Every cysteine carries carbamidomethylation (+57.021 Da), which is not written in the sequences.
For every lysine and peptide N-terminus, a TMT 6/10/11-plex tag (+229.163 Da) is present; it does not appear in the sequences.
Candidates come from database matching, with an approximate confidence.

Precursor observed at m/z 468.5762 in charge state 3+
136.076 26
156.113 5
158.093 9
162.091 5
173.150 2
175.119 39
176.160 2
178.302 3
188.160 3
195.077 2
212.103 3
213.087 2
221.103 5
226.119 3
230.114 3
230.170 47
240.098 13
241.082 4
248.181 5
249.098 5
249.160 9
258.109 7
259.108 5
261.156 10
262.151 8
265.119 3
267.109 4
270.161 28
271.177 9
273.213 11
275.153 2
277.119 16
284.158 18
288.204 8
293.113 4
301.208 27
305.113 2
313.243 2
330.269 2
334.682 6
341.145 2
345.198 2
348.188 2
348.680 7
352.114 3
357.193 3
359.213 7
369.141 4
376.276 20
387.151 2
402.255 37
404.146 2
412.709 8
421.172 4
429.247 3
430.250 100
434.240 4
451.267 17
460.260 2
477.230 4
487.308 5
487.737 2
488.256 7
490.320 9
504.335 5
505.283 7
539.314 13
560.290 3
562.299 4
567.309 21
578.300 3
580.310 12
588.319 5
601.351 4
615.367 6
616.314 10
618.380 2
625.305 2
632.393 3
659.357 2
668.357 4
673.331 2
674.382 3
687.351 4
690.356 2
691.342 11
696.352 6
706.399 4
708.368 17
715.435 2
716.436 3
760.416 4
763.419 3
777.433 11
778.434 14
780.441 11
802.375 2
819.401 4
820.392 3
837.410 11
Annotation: 175.119 y1, 288.204 y2, 451.267 y3, 580.310 y4, 708.368 y5, 837.410 y6, 487.737 y7²⁺, 301.208 b1, 430.250 b2, 567.309 b3, 284.158 b3²⁺, 696.352 b4, 348.680 b4²⁺, 412.709 b5²⁺, 477.230 b6²⁺, 158.093 y1-NH3, 271.177 y2-NH3, 434.240 y3-NH3, 562.299 y4-H2O, 690.356 y5-H2O, 691.342 y5-NH3, 819.401 y6-H2O, 820.392 y6-NH3, 275.153 b3-H2O²⁺, 273.213 a1, 402.255 a2, 539.314 a3, 668.357 a4, 230.114 internal-EQ-CO, 240.098 internal-EQ-H2O, 249.098 internal-EH-H2O, 258.109 internal-EQ, 265.119 internal-EY-CO, 267.109 internal-EH, 293.113 internal-EY, 369.141 internal-EQE-H2O, 387.151 internal-EQE, 421.172 internal-QEY, 136.076 Imm-Y, 230.170 whole tag
Possible identities:
- AEHEQEYIR: 0.99
PTMs: only the fixed ones
Molecular formula: C58[13C]4H95N16[15N]O20
Mass error: +1.7 ppm
Matched intensity: 63%
Precursor neutral mass: 1402.707 Da
Stretches of unproven order: none

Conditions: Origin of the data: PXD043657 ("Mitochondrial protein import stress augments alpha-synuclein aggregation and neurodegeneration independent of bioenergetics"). Species of origin: Mus musculus. Sample conditions: material: spinal cord, Triton X-100 insoluble fraction; extract: 0.5% Triton X-100 insoluble fraction. Digestion protease: trypsin. Spectra from Orbitrap Fusion Lumos.